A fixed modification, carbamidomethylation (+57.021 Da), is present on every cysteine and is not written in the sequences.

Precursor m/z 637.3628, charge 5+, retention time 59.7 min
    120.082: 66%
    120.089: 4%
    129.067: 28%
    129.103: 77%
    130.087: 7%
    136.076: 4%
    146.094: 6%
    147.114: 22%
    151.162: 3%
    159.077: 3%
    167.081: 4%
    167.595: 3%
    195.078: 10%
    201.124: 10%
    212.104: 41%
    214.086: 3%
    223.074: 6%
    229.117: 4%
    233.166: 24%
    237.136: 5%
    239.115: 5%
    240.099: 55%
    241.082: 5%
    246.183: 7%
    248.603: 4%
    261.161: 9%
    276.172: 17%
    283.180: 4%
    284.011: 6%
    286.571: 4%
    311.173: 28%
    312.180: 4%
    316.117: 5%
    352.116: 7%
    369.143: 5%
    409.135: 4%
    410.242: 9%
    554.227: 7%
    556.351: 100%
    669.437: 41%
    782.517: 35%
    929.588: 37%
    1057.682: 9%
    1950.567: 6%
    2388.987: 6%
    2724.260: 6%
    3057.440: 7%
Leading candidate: QQEGESRLNLVQRNVNIFKFIIPNVVK - 90%
Molecular formula: C143H236N42O40
Monoisotopic mass: 3181.7724 Da
Precursor mass error: +1.6 ppm
Protein's organism: Homo sapiens
Neutral mass: 3181.778 Da
Stretches of unproven order: Q1-F18, P23-V25
Fragment matches:
120.08: immonium F
129.10: y1-H2O
130.09: y1-NH3
147.11: y1
212.10: int. PN
233.17: int. IF-CO
239.12: b2-H2O
240.10: b2-NH3
246.18: y2
261.16: int. IF
276.17: int. FK
311.17: int. PNV
316.12: int. EGE
369.14: b3-NH3
410.24: int. PNVV
554.23: b5-H2O
556.35: y5
669.44: y6
782.52: y7
929.59: y8
1057.68: y9

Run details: Organism of origin: Homo sapiens. The digesting enzyme was trypsin. Which fragmentation method? HCD.